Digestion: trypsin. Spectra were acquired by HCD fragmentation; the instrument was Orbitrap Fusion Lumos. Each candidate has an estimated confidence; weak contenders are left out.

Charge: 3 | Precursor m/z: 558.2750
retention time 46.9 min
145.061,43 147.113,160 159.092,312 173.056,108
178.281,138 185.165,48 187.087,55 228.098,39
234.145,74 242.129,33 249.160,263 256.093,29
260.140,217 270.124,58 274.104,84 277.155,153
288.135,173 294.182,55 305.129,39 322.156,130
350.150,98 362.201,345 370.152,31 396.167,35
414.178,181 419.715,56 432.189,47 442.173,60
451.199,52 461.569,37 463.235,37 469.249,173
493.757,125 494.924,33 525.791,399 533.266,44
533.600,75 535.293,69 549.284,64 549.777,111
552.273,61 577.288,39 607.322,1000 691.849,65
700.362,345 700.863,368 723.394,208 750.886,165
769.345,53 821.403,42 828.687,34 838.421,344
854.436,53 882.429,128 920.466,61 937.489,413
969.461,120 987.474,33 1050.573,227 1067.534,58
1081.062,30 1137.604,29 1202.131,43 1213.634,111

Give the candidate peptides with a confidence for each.
#1 GDTWYLVDSRWFK	very high

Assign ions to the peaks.
- 147.113: y1
- 294.182: y2
- 723.394: y5
- 362.201: y5^2
- 838.421: y6
- 419.715: y6^2
- 937.489: y7
- 469.249: y7^2
- 1050.573: y8
- 525.791: y8^2
- 1213.634: y9
- 607.322: y9^2
- 700.362: y10^2
- 750.886: y11^2
- 173.056: b2
- 274.104: b3
- 277.155: y2-NH3
- 463.235: y3-NH3
- 920.466: y7-NH3
- 691.849: y10-NH3^2
- 256.093: b3-H2O
- 442.173: b4-H2O
- 145.061: a2
- 552.273: p-H2O^3
- 260.140: internal TW-CO
- 270.124: internal TW-H2O
- 288.135: internal TW
- 322.156: internal WY-CO
- 350.150: internal WY
- 451.199: internal TWY
- 577.288: internal SRWF
- 159.092: imm W
- 700.863: y10^2 13C

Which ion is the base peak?
m/z 607.322 corresponds to y9^2, i.e. the last 9 residues (YLVDSRWFK), charge 2+.

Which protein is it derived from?
Ubiquitin carboxyl-terminal hydrolase 15 (USP15, Q9Y4E8, Homo sapiens), residues 27 to 39 (shared; other genes: 1).